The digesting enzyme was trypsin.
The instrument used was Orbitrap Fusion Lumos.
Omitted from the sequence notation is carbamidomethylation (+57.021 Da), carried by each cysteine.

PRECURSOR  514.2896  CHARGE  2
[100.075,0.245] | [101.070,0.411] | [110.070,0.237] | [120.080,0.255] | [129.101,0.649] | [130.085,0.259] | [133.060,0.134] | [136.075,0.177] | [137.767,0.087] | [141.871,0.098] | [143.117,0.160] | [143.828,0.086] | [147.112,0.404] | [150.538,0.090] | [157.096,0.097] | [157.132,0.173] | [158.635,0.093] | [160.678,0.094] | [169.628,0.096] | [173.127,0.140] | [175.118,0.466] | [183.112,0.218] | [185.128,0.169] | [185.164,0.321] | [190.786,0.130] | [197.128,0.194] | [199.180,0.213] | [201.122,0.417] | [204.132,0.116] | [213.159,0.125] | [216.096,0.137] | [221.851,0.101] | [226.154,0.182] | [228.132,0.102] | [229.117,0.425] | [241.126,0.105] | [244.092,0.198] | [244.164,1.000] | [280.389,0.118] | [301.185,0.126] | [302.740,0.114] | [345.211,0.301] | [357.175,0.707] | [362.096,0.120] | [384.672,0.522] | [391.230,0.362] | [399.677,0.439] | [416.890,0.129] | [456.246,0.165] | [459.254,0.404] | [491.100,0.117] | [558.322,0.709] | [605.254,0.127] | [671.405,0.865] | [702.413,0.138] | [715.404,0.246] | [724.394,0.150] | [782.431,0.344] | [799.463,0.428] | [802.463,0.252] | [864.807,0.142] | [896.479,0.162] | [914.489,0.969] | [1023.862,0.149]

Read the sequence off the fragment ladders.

The precursor, m/z 514.2896 with charge state 2+, has neutral mass 1026.565 Da.

The y ions, taken from the C-terminus, build up from water plus a proton (19.018):
y1 147.112: +128.094 = K
y2 244.164: +97.052 = P
y3 345.211: +101.047 = T
y4 459.254: +114.043 = N
y5 558.322: +99.068 = V
y6 671.405: +113.083 = L/I
y7 799.463: +128.058 = Q
y8 914.489: +115.026 = D
Final y -> MH+: 113.08 = L/I

The b ladder begins at 1.007 (a proton) and is read from the N-terminus:
b2 229.117: +228.110 = tentatively D + L/I, or E + V, or M + P, order unknown
b3 357.175: +128.058 = Q

The peptide comes out as IDQLVNTPK, calculated mass 1026.571 Da. Telling L from I takes more than these masses.

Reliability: confident, 99%
What each peak is: Imm-Q 101.070, y1-H2O 129.101, y1-NH3 130.085, y1 147.112, int LV-CO 185.164, a2 201.122, int LV 213.159, int NT 216.096, y2-H2O 226.154, b2 229.117, int DQ 244.092, y2 244.164, y3 345.211, b3 357.175, y7-H2O²⁺ 391.230, int DQLV 456.246, y4 459.254, y5 558.322, y6 671.405, y7-NH3 782.431, y7 799.463, y8-H2O 896.479, y8 914.489